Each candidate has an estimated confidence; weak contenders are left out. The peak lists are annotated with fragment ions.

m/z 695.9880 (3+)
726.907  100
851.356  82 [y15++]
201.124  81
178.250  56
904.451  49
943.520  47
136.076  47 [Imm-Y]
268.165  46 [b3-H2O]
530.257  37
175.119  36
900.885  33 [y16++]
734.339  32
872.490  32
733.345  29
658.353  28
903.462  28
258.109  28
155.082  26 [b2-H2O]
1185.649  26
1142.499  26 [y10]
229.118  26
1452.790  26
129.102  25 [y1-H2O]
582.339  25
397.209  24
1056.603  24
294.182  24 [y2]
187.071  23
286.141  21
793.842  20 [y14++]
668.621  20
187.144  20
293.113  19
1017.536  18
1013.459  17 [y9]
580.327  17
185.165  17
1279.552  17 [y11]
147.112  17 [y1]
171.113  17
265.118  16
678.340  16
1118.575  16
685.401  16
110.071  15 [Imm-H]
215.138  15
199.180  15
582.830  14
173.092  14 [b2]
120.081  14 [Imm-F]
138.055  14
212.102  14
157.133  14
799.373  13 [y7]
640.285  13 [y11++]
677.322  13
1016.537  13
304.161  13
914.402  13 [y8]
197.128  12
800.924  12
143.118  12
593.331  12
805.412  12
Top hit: ATLVDGSYHEVDSSEMAFK
Confidence in the match: very strong, 99%
Theoretical neutral mass: 2084.9361 Da
Order not fixed by the main ion series: A1-T2, G6-Y8, S13-A17
Probably mixed in: DLGEAM[Oxidation]PGIEIATIKPEER (3+), giving y1 175.119, b2 229.118, b3 286.141, y2 304.161, y4 530.257, y5 658.353, y8 943.520, y9 1056.603, y10 1185.649

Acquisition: This one is from Moorella thermoacetica ATCC 39073. Experimental condition: strain: ATCC 39073. Proteins were subjected to digestion with trypsin. The spectra come from Orbitrap Fusion Lumos, and fragmentation was by HCD.